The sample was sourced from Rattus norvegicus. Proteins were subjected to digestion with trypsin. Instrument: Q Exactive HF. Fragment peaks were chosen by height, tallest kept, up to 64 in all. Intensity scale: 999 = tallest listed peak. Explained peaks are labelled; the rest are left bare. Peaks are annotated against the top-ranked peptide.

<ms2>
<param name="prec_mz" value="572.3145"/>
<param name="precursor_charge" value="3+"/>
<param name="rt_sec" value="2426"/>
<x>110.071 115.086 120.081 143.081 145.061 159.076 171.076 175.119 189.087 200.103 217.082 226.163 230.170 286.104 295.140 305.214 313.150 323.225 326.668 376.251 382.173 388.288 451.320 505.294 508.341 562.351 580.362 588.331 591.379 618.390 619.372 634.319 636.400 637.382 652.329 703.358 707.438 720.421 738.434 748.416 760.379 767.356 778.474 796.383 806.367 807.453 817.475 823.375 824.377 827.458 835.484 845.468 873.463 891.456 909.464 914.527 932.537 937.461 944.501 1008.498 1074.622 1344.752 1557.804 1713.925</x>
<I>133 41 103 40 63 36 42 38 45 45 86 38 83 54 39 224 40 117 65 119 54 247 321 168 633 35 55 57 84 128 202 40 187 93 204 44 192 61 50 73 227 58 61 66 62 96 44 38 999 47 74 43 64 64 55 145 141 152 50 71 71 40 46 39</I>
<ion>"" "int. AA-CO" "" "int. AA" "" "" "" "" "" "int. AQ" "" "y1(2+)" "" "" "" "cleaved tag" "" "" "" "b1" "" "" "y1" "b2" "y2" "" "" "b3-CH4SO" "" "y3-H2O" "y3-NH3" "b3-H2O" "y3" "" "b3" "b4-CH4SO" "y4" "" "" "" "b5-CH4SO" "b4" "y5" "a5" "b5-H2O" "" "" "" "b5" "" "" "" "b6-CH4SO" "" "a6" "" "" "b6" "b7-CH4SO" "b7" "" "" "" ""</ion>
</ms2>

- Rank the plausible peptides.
  [+304.2071]-AEM[+15.9949]N[+0.9840]GLAAQGK[+304.2071]
Estimated probability: 99%
Also possible: nothing close

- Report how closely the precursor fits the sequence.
  0.0 ppm, based on a calculated m/z of 572.3145.

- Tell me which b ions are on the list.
  b1, b2, b3, b4, b5, b6 and b7.

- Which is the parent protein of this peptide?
  Fructose-bisphosphate aldolase C (Aldoc, P09117), residues 332 to 342.